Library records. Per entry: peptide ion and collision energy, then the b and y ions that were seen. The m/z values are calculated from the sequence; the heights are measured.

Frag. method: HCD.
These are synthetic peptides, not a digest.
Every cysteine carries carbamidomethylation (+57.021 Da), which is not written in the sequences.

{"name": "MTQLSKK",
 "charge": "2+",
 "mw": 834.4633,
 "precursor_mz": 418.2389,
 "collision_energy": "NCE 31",
 "peaks": [[147.113, 25, "y1"], [233.095, 25, "b2"], [275.208, 5, "y2"], [352.719, 26, "y6²⁺"], [361.154, 4, "b3"], [362.240, 27, "y3"], [475.324, 39, "y4"], [603.382, 60, "y5"], [704.430, 100, "y6"]]}

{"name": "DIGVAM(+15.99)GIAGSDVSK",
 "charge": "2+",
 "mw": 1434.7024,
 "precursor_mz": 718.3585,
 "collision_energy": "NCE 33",
 "peaks": [[147.113, 9, "y1"], [229.118, 46, "b2"], [234.145, 22, "y2"], [286.140, 100, "b3"], [333.213, 11, "y3"], [385.208, 12, "b4"], [448.240, 8, "y4"], [456.245, 8, "b5"], [490.740, 4, "y10²⁺"], [526.258, 4, "y11²⁺"], [535.272, 7, "y5"], [592.294, 31, "y6"], [603.281, 2, "b6"], [604.303, 1, "y13²⁺"], [660.302, 2, "b7"], [663.331, 52, "y7"], [773.386, 1, "b8"], [776.415, 8, "y8"], [833.436, 40, "y9"], [980.472, 13, "y10"], [1051.509, 25, "y11"], [1150.577, 1, "y12"], [1207.599, 5, "y13"]]}

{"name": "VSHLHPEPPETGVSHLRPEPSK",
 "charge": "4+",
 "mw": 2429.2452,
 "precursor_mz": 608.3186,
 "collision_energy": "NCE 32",
 "peaks": [[147.113, 8, "y1"], [187.108, 3, "b2"], [234.145, 3, "y2"], [287.658, 2, "b5²⁺"], [331.198, 10, "y3"], [400.706, 11, "b7²⁺"], [437.251, 11, "b4"], [449.233, 9, "b8²⁺"], [511.939, 12, "y14³⁺"], [525.788, 5, "y9²⁺"], [544.290, 100, "y15³⁺"], [557.293, 4, "y5"], [574.310, 26, "b5"], [575.322, 7, "y10²⁺"], [603.833, 10, "y11²⁺"], [619.655, 2, "y17³⁺"], [654.357, 17, "y12²⁺"], [665.341, 8, "y18³⁺"], [671.362, 2, "b6"], [700.692, 2, "b19³⁺"], [734.365, 3, "b14²⁺"], [748.722, 3, "y20³⁺"], [767.405, 47, "y14²⁺"], [777.733, 8, "y21³⁺"], [800.405, 24, "b7"], [815.931, 70, "y15²⁺"], [826.478, 5, "y7"], [928.979, 7, "y17²⁺"], [963.537, 3, "y8"], [1050.569, 5, "y9"], [1149.637, 2, "y10"], [1206.659, 2, "y11"]]}

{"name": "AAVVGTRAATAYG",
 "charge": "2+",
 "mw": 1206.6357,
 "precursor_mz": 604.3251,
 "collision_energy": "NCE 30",
 "peaks": [[143.081, 16, "b2"], [239.103, 70, "y2"], [242.150, 62, "b3"], [310.140, 4, "y3"], [341.218, 11, "b4"], [363.716, 2, "b8²⁺"], [399.235, 3, "b9²⁺"], [411.187, 3, "y4"], [434.220, 3, "y9²⁺"], [449.759, 9, "b10²⁺"], [483.754, 1, "y10²⁺"], [485.277, 2, "b11²⁺"], [655.389, 5, "b7"], [709.363, 4, "y7"], [726.426, 5, "b8"], [797.463, 18, "b9"], [810.410, 11, "y8"], [867.432, 81, "y9"], [898.510, 24, "b10"], [966.500, 54, "y10"], [969.548, 100, "b11"], [1065.569, 7, "y11"]]}

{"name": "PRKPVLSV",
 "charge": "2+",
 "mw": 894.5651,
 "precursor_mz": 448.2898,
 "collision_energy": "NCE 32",
 "peaks": [[118.086, 26, "y1"], [205.118, 100, "y2"], [240.158, 4, "b4²⁺"], [254.161, 22, "b2"], [289.692, 25, "b5²⁺"], [318.202, 7, "y3"], [346.234, 76, "b6²⁺"], [382.256, 22, "b3"], [389.750, 38, "b7²⁺"], [479.309, 4, "b4"], [514.324, 2, "y5"], [578.377, 84, "b5"], [642.419, 3, "y6"], [691.461, 73, "b6"], [778.493, 9, "b7"], [798.520, 2, "y7"]]}